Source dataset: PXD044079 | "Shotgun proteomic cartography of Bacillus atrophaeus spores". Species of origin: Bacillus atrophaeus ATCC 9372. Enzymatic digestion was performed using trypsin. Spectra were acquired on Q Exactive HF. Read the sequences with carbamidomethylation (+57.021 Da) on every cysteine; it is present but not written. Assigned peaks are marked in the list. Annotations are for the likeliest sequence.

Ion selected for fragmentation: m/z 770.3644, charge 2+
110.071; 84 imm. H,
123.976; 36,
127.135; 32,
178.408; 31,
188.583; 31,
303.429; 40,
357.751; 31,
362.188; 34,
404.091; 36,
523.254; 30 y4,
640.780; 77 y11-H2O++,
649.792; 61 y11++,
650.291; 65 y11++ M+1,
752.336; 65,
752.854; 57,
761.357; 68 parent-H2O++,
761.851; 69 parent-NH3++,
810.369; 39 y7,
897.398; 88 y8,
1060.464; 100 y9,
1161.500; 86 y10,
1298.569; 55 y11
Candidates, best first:
#1 QIHTYSTGEGQYR, 99%
PTMs: none | Calculated monoisotopic mass: 1538.7114 Da | Intensity explained: 68% | Bond coverage: 6 of 12 | Protein match: RNA-binding protein KhpB (khpB, A0ABM5M374) | Organism: Bacillus atrophaeus | Observed mass: 1538.714 Da | Order taken from the database: Q1-I2, T7-E9, G10-R13